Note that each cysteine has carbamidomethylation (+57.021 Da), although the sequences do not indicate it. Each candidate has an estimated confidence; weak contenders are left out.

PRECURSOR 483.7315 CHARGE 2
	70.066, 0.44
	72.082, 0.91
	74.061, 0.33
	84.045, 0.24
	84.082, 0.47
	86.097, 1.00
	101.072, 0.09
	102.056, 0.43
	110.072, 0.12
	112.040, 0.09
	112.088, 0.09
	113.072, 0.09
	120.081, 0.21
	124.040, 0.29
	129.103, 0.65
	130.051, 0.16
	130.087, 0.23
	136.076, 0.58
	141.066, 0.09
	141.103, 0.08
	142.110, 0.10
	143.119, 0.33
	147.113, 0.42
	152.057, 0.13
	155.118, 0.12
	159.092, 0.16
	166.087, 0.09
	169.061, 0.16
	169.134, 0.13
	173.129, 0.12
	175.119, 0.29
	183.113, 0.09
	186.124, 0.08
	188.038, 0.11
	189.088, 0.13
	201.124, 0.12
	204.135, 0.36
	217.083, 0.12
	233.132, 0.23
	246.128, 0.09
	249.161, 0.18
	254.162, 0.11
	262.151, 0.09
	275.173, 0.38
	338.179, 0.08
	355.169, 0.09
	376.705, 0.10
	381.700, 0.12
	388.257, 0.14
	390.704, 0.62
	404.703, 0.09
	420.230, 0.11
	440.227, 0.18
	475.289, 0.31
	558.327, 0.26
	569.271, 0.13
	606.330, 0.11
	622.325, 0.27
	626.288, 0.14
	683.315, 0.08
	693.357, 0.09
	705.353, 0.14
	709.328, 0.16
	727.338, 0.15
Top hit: (+42.01)-SGSSSVAAMK (99%)
Mods: acetylation on the N-terminus | Formula: C38H67N11O16S | Monoisotopic mass: 965.4488 Da | Share of listed intensity explained: 32% | Backbone bonds with an ion: 6 of 9 | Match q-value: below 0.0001 | Observed mass: 965.448 Da | Order not fixed by the main ion series: S5-V6, A7-M9
Fragment matches: 72.082 (imm V), 84.082 (imm K-NH3), 102.056 (a1), 129.103 (y1-H2O), 130.051 (b1), 130.087 (y1-NH3), 147.113 (y1), 169.061 (b2-H2O), 338.179 (y7-H2O++), 381.700 (y8-H2O++), 390.704 (y8++), 420.230 (y4), 606.330 (y6), 693.357 (y7)
Likely interfering peptide: RPGEEGTVM(+15.99)SLAGK, 3+, precursor 483.24. Ions: 204.135 (y2), 254.162 (b2), 275.173 (y3), 388.257 (y4), 440.227 (b4), 475.289 (y5), 569.271 (b5), 622.325 (y6), 626.288 (b6), 727.338 (b7)

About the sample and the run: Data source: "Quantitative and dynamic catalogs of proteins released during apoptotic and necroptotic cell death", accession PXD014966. Origin (species): Homo sapiens. Sample conditions: treatment: vehicle (DMSO); time: 7 h; method: label-free. The digest was prepared with trypsin. Fragmented using HCD.